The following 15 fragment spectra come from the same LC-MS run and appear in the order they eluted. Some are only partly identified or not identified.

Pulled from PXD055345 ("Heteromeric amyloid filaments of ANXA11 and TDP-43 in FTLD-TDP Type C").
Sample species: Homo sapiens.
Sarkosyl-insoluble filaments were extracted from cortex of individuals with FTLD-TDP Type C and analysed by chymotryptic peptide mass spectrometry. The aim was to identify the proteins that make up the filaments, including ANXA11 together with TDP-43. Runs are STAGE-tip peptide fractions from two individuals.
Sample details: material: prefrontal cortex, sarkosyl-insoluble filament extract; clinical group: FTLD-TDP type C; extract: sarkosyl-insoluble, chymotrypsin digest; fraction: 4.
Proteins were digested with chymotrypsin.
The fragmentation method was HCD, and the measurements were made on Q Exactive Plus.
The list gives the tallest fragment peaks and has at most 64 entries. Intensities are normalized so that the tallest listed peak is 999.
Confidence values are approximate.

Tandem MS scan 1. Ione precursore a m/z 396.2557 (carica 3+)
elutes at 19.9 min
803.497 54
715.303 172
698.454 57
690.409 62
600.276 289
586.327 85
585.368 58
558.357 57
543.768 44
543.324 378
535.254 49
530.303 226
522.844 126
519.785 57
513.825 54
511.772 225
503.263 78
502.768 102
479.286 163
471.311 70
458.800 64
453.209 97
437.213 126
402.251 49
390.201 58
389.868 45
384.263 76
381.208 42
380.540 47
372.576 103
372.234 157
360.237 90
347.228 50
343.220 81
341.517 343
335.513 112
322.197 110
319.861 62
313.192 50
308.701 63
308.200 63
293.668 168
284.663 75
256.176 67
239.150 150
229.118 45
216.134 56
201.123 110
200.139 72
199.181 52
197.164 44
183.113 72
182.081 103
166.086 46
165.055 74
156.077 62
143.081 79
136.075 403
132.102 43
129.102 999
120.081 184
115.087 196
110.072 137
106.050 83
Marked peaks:
106.05: y1
347.23: y3
690.41: y6
803.50: y7
402.25: y7²⁺
458.80: y8²⁺
522.84: y9²⁺
558.36: y10²⁺
372.58: y10³⁺
143.08: b2
384.26: b4
201.12: y2-H2O
115.09: a2
Suggested sequence: AAKIINTKKLS (90%)
Theoretical neutral mass: 1185.7445 Da | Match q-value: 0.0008 | Specificity: one end was not made by the enzyme

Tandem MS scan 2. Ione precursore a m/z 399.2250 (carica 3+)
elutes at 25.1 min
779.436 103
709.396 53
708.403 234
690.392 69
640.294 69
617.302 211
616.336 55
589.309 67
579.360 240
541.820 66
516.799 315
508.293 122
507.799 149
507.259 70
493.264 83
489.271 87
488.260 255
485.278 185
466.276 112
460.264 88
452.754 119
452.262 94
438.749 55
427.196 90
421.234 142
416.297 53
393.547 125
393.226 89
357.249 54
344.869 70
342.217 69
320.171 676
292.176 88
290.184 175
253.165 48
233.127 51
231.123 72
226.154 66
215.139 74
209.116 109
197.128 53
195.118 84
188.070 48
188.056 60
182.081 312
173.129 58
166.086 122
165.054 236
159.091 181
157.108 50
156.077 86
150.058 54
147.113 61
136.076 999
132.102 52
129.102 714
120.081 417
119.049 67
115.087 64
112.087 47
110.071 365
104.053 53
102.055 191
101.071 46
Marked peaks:
182.08: y1
466.28: y3
579.36: y4
290.18: y4²⁺
708.40: y5
779.44: y6
438.75: y7²⁺
320.17: b2
209.12: b3²⁺
488.26: b4
617.30: b5
507.80: b8²⁺
690.39: y5-H2O
292.18: a2
460.26: a4
589.31: a5
393.55: precursor-NH3³⁺
102.06: imm(E)
112.09: imm(R-NH3)
136.08: imm(Y)
Suggested sequence: RYPAEIRKY (99%)
Theoretical neutral mass: 1194.6509 Da | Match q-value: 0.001 | Protein match: 5'-nucleotidase domain-containing protein 3 (NT5DC3, Q86UY8) | Position in protein: 131-139 | Specificity: one end was not made by the enzyme

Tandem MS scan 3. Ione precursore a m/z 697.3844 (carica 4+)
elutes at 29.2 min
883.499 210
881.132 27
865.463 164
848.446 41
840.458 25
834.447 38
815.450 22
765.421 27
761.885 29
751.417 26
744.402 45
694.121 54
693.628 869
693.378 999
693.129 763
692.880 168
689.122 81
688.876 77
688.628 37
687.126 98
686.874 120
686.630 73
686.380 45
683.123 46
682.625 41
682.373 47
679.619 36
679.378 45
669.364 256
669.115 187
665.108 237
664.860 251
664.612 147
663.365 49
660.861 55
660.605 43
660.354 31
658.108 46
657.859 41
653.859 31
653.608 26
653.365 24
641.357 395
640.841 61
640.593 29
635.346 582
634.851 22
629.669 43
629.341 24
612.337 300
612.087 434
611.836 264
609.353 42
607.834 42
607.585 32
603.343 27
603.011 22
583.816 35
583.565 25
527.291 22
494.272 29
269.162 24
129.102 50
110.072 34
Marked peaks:
269.16: y2
494.27: y5
865.46: y8
761.89: y14²⁺
635.35: y17³⁺
744.40: y20³⁺
815.45: y22³⁺
611.84: y22⁴⁺
640.59: y23⁴⁺
883.50: b8
603.01: b16³⁺
641.36: b17³⁺
848.45: y8-NH3
692.88: precursor-H2O⁴⁺
693.13: precursor-NH3⁴⁺
110.07: imm(H)
603.34: b16³⁺ M+1
612.09: y22⁴⁺ M+1
612.34: y22⁴⁺ M+2
640.84: y23⁴⁺ M+1
693.38: precursor-NH3⁴⁺ M+1
693.63: precursor-NH3⁴⁺ M+2
Suggested sequence: KVDGRVVEPKRAVSREDSQRPGAHL (90%)
Theoretical neutral mass: 2785.5060 Da | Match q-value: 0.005 | Specificity: one end was not made by the enzyme

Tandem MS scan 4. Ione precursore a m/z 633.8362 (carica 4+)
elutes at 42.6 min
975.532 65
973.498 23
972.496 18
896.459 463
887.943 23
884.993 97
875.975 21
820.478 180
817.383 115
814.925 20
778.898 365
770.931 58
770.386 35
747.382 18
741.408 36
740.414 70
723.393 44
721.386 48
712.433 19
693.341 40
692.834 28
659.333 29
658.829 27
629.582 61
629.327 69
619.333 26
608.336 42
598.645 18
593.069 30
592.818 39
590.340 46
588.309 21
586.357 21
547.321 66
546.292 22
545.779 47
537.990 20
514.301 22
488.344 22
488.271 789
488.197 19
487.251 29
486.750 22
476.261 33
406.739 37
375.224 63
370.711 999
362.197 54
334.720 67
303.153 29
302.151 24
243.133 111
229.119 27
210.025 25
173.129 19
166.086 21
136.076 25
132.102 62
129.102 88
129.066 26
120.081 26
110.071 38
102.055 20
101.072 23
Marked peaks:
375.22: y6²⁺
975.53: y8
488.27: y8²⁺
545.78: y9²⁺
658.83: y11²⁺
896.46: y15²⁺
740.41: b6
370.71: b6²⁺
608.34: b10²⁺
721.39: b12²⁺
778.90: b13²⁺
887.94: y15-NH3²⁺
723.39: b6-NH3
362.20: b6-NH3²⁺
770.39: b13-NH3²⁺
629.33: precursor-NH3⁴⁺
476.26: int. PQLH
101.07: imm(Q)
102.06: imm(E)
110.07: imm(H)
136.08: imm(Y)
629.58: precursor-NH3⁴⁺ M+1
659.33: y11²⁺ M+1
Suggested sequence: RLARQDPQLHPEDPERRAAIY selected as M+1 (90%)
Theoretical neutral mass: 2530.3153 Da | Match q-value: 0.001 | Protein match: Large ribosomal subunit protein bL28m (MRPL28, Q13084) | Position in protein: 168-188

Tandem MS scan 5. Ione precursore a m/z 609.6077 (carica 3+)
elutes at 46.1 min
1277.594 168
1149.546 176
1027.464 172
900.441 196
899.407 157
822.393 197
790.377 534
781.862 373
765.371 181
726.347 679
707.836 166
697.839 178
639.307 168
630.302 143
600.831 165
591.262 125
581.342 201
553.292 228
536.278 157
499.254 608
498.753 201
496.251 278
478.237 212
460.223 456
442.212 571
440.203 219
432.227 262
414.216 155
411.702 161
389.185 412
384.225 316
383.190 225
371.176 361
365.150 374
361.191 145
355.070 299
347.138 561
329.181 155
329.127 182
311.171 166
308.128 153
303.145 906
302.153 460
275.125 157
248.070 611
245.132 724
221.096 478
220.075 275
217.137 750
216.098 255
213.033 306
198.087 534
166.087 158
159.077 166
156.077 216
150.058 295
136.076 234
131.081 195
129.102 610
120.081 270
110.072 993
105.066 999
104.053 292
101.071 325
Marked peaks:
166.09: y1
303.15: y2
440.20: y3
553.29: y4
765.37: y6
383.19: y6²⁺
822.39: y7
411.70: y7²⁺
697.84: y12²⁺
726.35: y13²⁺
790.38: y14²⁺
248.07: b2
781.86: y14-NH3²⁺
220.08: a2
630.30: int. PRMSTG
101.07: imm(Q)
104.05: imm(M)
110.07: imm(H)
120.08: imm(F)
Suggested sequence: SC(+57.02)QGPRMSTGPDIHHF (99%)
Theoretical neutral mass: 1825.7988 Da | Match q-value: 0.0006 | Protein match: Alkyldihydroxyacetonephosphate synthase, peroxisomal (AGPS, O00116) | Position in protein: 348-363 | Specificity: one end was not made by the enzyme

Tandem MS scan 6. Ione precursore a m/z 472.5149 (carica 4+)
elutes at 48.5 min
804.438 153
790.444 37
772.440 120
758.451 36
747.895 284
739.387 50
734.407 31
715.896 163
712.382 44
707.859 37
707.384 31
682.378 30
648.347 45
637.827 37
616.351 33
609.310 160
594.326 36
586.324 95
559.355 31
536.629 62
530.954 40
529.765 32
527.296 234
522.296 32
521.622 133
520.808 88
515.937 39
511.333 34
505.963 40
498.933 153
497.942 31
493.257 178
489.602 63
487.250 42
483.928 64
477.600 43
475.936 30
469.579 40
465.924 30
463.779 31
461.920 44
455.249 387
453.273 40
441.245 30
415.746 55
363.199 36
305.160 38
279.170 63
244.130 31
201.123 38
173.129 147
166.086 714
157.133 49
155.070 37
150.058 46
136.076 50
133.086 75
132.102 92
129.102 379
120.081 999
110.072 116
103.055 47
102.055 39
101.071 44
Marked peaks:
166.09: y1
279.17: y2
511.33: b5
453.27: b8²⁺
648.35: b11²⁺
712.38: b12²⁺
747.90: b13²⁺
498.93: b13³⁺
804.44: b14²⁺
536.63: b14³⁺
739.39: b13-NH3²⁺
101.07: imm(Q)
102.06: imm(E)
110.07: imm(H)
120.08: imm(F)
Suggested sequence: AVRAIKEHKM(+15.99)DQAIIF selected as M+1 (90%)
Theoretical neutral mass: 1885.0244 Da | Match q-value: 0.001 | Protein match: ATP-dependent RNA helicase DDX1 (DDX1, Q92499) | Position in protein: 497-512

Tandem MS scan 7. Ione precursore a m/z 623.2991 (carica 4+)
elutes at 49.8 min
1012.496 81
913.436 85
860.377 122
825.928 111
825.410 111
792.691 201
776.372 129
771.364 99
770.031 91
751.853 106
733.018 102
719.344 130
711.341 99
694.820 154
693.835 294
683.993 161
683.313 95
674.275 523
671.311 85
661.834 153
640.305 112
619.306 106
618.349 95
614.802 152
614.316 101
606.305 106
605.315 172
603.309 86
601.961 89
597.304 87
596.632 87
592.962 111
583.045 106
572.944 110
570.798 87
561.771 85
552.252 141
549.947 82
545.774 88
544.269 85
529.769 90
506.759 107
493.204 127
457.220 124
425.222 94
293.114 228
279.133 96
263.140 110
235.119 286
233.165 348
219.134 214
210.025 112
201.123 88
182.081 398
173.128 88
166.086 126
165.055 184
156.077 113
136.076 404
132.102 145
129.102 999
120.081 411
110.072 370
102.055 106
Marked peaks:
182.08: y1
674.28: y5
860.38: y7
552.25: y9²⁺
792.69: y19³⁺
776.37: b6
913.44: b7
457.22: b7²⁺
1012.50: b8
506.76: b8²⁺
570.80: b9²⁺
693.84: b11²⁺
572.94: b14³⁺
683.99: b17³⁺
770.03: b19³⁺
293.11: y2-H2O
233.17: a2
235.12: int. PH
493.20: int. PHEE
102.06: imm(E)
110.07: imm(H)
120.08: imm(F)
136.08: imm(Y)
Suggested sequence: LFDRPM(+15.99)HVKMDDKSVPHEEY selected as M+1 (90%)
Theoretical neutral mass: 2488.1515 Da | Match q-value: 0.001 | Protein match: Myelin expression factor 2 (MYEF2, Q9P2K5) | Position in protein: 298-317

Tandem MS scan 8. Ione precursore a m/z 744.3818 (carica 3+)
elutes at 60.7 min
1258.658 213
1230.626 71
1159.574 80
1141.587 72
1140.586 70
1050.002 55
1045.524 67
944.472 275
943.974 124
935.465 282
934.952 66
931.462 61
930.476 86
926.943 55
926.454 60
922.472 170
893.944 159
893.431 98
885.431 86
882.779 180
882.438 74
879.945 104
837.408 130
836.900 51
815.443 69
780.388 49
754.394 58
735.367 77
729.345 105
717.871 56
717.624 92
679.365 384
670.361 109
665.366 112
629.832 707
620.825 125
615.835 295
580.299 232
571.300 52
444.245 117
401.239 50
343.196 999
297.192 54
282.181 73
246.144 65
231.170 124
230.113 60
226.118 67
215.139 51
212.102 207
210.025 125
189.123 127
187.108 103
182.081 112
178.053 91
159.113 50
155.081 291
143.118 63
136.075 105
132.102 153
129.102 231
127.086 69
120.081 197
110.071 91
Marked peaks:
132.10: y1
189.12: y2
246.14: y3
343.20: y4
444.25: y5
1140.59: y12
187.11: b2
401.24: b4
836.90: b16²⁺
943.97: b18²⁺
282.18: b3-H2O
935.47: b18-NH3²⁺
159.11: a2
212.10: int. PGG
837.41: b16²⁺ M+1
944.47: b18²⁺ M+1
1141.59: y12 M+1
Suggested sequence: VSITANKNTC(+57.02)PGDRSAITPGGL selected as M+2 (35%); VSITANKN(+0.98)TC(+57.02)PGDRSAITPGGL selected as M+1 (30%); VSITAN(+0.98)KNTC(+57.02)PGDRSAITPGGL selected as M+1 (25%)
Either deamidation, or the instrument picked a heavier isotope.
Protein match: Serine hydroxymethyltransferase, mitochondrial (SHMT2, P34897) | Position in protein: 403-424

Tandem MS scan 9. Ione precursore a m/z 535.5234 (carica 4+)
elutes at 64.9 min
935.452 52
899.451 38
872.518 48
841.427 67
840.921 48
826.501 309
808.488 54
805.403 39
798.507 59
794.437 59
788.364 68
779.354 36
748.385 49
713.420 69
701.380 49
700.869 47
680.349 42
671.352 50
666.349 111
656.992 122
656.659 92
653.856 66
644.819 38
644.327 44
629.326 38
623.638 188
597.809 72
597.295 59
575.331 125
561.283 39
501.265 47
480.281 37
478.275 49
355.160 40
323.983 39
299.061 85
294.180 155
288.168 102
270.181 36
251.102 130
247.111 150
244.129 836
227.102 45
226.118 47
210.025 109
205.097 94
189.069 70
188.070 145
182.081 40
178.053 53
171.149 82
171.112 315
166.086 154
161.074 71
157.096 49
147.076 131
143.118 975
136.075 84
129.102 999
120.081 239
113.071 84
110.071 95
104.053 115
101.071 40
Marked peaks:
166.09: y1
294.18: y2
480.28: y4
666.35: y6
794.44: y7
748.39: y13²⁺
805.40: y14²⁺
840.92: y15²⁺
623.64: y17³⁺
656.66: y18³⁺
171.11: b2
270.18: b3
143.12: a2
101.07: imm(Q)
104.05: imm(M)
120.08: imm(F)
656.99: y18³⁺ M+1
841.43: y15²⁺ M+1
Suggested sequence: GIVGMANKGDC(+57.02)LQKGESVKF selected as M+1 (99%)
Theoretical neutral mass: 2137.0660 Da | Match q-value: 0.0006 | Protein match: Cold shock domain-containing protein E1 (CSDE1, O75534) | Position in protein: 635-654

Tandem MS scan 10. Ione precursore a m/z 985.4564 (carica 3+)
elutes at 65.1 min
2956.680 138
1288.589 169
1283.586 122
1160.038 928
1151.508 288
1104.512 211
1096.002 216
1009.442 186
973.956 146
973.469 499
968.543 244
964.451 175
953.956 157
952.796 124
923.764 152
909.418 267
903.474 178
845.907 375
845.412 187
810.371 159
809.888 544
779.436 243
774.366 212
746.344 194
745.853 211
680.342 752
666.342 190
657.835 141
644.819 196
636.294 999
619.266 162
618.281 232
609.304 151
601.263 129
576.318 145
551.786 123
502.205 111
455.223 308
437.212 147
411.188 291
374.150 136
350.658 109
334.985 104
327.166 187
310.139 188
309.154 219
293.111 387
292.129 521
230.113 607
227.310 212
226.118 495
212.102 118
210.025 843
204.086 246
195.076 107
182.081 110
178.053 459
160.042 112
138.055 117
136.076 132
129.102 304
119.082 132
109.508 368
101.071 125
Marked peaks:
182.08: y1
310.14: y2
411.19: y3
636.29: y5
1009.44: y8
576.32: b5
903.47: b8
551.79: b10²⁺
609.30: b11²⁺
644.82: b12²⁺
680.34: b13²⁺
745.85: b14²⁺
774.37: b15²⁺
809.89: b16²⁺
845.41: b17²⁺
973.47: b20²⁺
1096.00: b22²⁺
1160.04: b23²⁺
292.13: y2-H2O
293.11: y2-NH3
618.28: y5-H2O
619.27: y5-NH3
746.34: y6-H2O
226.12: b2-NH3
964.45: b20-H2O²⁺
1151.51: b23-NH3²⁺
212.10: int. NP
230.11: int. QT
309.15: int. PQT-H2O
327.17: int. PQT
374.15: int. MNQ
455.22: int. QPQT
101.07: imm(Q)
136.08: imm(Y)
845.91: b17²⁺ M+1
Suggested sequence: KNPHVQQAAQN(+0.98)AAMGAAQGAMNQPQTQY (90%); KNPHVQQAAQ(+0.98)NAAMGAAQGAMNQPQTQY (5%)
Too few site-determining ions to place the modification firmly.
Theoretical neutral mass: 2953.3559 Da | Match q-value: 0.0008 | Protein match: Secretory carrier-associated membrane protein 5 (SCAMP5, Q8TAC9) | Position in protein: 196-223

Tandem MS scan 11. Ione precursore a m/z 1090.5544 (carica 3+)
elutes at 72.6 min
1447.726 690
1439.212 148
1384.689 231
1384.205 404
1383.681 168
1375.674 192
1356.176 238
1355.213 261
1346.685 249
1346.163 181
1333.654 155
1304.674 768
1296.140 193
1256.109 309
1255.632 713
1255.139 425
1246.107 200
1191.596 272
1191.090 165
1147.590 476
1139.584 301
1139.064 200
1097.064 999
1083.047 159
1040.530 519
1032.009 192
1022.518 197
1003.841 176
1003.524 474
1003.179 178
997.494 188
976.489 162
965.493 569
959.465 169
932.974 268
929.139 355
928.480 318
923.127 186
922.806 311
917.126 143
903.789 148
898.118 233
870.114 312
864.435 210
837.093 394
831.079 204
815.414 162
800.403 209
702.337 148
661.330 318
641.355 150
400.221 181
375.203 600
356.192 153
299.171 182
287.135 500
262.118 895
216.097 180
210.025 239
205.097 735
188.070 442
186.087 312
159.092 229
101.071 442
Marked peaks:
205.10: y1
262.12: y2
375.20: y3
661.33: y6
641.36: b6
932.97: b16²⁺
976.49: b17²⁺
1040.53: b18²⁺
1097.06: b19²⁺
1147.59: b20²⁺
1191.09: b21²⁺
1255.14: b22²⁺
1304.67: b23²⁺
1355.21: b24²⁺
1383.68: b25²⁺
1447.73: b26²⁺
1032.01: b18-NH3²⁺
1139.06: b20-NH3²⁺
1246.11: b22-H2O²⁺
1296.14: b23-NH3²⁺
1346.16: b24-H2O²⁺
1346.69: b24-NH3²⁺
1439.21: b26-NH3²⁺
186.09: int. QG
216.10: int. SQ
287.14: int. TGQ
299.17: int. QGI
356.19: int. GQIG
400.22: int. TGQI
101.07: imm(Q)
159.09: imm(W)
1191.60: b21²⁺ M+1
1255.63: b22²⁺ M+1
Suggested sequence: ITQQGIKSQHQTKEEQSQITSQVTGQIGW selected as M+1 (99%)
Theoretical neutral mass: 3267.6484 Da | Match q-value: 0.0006 | Protein match: AP-2 complex subunit mu (AP2M1, Q96CW1) | Position in protein: 133-161

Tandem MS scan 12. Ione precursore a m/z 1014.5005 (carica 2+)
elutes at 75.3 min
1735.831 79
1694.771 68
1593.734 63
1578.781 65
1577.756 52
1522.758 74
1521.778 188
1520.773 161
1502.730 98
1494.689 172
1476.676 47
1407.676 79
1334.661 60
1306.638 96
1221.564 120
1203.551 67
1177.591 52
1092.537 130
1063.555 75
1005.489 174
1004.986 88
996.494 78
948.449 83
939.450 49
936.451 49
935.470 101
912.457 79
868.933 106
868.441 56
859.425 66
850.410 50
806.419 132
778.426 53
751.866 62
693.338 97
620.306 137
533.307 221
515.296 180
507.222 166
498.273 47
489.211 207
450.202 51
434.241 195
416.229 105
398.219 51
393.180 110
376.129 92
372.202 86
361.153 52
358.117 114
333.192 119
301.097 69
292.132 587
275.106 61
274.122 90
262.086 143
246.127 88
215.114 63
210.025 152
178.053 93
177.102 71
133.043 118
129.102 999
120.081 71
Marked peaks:
292.13: y2
393.18: y3
450.20: y4
507.22: y5
620.31: y6
850.41: y8
1092.54: y10
1221.56: y11
1334.66: y12
1494.69: y13
1593.73: y14
333.19: b3
434.24: b4
533.31: b5
693.34: b6
806.42: b7
935.47: b8
1063.56: b9
1177.59: b10
1306.64: b11
1407.68: b12
1520.77: b13
868.44: b16²⁺
948.45: b17²⁺
274.12: y2-H2O
489.21: y5-H2O
1203.55: y11-H2O
1476.68: y13-H2O
416.23: b4-H2O
515.30: b5-H2O
859.43: b16-H2O²⁺
939.45: b17-H2O²⁺
177.10: a2
778.43: a7
1004.99: precursor-H2O²⁺
1005.49: precursor-NH3²⁺
262.09: int. TC(+57.02)
361.15: int. TVC(+57.02)
376.13: int. GGTC(+57.02)
120.08: imm(F)
133.04: imm(C(cam))
1521.78: b13 M+1
Suggested sequence: GFKTVC(+57.02)IEKNETLGGTC(+57.02)L selected as M+1 (99%)
Theoretical neutral mass: 2025.9863 Da | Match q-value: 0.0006 | Protein match: Dihydrolipoyl dehydrogenase, mitochondrial (DLD, P09622) | Position in protein: 64-81

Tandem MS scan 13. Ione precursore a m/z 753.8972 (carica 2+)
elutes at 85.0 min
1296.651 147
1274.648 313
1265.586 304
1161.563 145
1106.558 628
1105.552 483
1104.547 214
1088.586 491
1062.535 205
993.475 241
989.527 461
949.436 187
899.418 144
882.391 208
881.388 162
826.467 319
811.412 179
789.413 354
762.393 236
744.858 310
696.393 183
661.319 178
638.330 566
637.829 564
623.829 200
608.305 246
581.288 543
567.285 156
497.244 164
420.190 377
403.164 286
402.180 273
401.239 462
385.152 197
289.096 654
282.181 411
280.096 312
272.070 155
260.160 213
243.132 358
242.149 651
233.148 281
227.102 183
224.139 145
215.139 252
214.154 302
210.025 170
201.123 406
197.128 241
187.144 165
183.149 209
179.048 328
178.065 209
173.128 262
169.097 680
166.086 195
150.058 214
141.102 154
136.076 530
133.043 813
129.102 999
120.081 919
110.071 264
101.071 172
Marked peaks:
233.15: y2
401.24: y4
696.39: y7
1296.65: y11
811.41: b6
1106.56: b9
1274.65: b11
637.83: b11²⁺
215.14: y2-H2O
183.15: a2
638.33: b11²⁺ M+1
Suggested sequence: IPEWREPPTPALT (60%); other (40%)

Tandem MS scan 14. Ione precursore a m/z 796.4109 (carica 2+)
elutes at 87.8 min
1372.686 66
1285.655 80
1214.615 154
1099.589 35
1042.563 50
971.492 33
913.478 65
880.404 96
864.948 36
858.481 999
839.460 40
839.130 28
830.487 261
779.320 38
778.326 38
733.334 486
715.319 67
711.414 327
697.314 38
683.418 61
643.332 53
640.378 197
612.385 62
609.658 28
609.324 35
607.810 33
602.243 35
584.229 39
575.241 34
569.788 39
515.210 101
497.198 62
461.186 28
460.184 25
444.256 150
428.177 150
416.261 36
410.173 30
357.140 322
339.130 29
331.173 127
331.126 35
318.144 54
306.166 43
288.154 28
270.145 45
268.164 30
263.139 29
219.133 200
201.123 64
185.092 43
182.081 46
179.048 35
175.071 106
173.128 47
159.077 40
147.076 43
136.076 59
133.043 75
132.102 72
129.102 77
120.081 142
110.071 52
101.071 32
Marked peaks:
132.10: y1
219.13: y2
306.17: y3
733.33: y8
880.40: y9
175.07: b2
331.17: b3
444.26: b4
640.38: b6
711.41: b7
858.48: b8
1042.56: b10
1099.59: b11
1214.62: b12
607.81: b12²⁺
1285.66: b13
643.33: b13²⁺
1372.69: b14
201.12: y2-H2O
288.15: y3-H2O
715.32: y8-H2O
147.08: a2
416.26: a4
612.39: a6
683.42: a7
830.49: a8
159.08: int. AS
185.09: int. PS
268.16: int. PVA
331.13: int. SGDA
357.14: int. PSGD
428.18: int. PSGDA
515.21: int. PSGDAS
120.08: imm(F)
Suggested sequence: SSRIPVAFPSGDASSL selected as M+1 (99%)
Theoretical neutral mass: 1589.8049 Da | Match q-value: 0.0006 | Protein match: DmX-like protein 2 (DMXL2, Q8TDJ6) | Position in protein: 543-558

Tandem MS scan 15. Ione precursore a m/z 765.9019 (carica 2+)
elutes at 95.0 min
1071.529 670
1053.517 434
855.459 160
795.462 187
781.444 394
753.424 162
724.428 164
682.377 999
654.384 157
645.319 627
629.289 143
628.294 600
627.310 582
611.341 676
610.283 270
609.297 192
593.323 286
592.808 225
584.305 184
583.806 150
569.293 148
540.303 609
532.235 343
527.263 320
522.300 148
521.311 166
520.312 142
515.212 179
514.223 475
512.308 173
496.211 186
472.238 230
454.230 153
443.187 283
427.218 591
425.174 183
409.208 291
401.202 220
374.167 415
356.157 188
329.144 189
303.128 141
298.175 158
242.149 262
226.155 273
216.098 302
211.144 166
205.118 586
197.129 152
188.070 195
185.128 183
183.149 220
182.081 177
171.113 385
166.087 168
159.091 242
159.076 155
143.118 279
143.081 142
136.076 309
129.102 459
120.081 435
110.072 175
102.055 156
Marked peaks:
205.12: y2
159.08: b2
374.17: b4
532.24: b6
645.32: b7
855.46: b9
1071.53: b11
356.16: b4-H2O
443.19: b5-H2O
514.22: b6-H2O
515.21: b6-NH3
627.31: b7-H2O
628.29: b7-NH3
1053.52: b11-H2O
242.15: int. AAV
298.18: int. PIS
303.13: int. SNT
401.20: int. SEIA
427.22: int. PISE
540.30: int. PISEI
611.34: int. PISEIA
102.06: imm(E)
Suggested sequence: ASNTSALPISEIAAVS (90%)
Theoretical neutral mass: 1529.7937 Da | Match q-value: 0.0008 | Protein match: Trifunctional enzyme subunit alpha, mitochondrial (HADHA, P40939) | Position in protein: 473-488 | Specificity: one end was not made by the enzyme